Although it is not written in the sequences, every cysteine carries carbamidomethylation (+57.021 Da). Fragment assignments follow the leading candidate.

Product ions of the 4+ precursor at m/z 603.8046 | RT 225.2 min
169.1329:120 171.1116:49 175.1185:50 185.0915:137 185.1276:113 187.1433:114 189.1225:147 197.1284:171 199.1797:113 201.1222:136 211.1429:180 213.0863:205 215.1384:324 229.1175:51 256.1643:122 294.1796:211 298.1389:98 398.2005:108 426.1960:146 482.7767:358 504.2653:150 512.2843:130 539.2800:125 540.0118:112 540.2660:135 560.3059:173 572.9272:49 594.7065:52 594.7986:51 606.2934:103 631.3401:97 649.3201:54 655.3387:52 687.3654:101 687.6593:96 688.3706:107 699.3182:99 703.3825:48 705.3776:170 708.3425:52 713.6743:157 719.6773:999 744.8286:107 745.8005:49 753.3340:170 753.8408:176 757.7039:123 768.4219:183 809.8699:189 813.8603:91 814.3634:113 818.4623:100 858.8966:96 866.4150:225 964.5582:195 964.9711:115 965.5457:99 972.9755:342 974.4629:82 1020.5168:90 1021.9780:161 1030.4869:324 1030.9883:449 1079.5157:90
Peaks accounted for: b3+ = 256.16, y2+ = 294.18, internal PDGGV = 426.20, y4+ = 512.28, internal PDGGVI = 539.28, y20++++ = 540.01, y20++++ isotope = 540.27, y13-NH3++ = 744.83, y13++ = 753.33, y13++ isotope = 753.84, y14++ = 809.87, y15++ = 866.42, y18++ = 972.98, y19-NH3++ = 1021.98, y19++ = 1030.49, y19++ isotope = 1030.99
Assignment: AALPDGGVIINTLNGDQNVAFFK, carrying a potassium ion in place of a proton (+37.956 Da) at an undetermined site
Posterior probability: 40%
Next best: none of these 60%
Neutral mass: 2411.189 Da

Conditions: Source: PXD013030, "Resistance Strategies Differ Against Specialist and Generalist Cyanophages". The sample: organism: Synechococcus; treatment: cyanophage infection. Digest: trypsin. For these measurements the instrument was Q Exactive and fragmentation was done by HCD.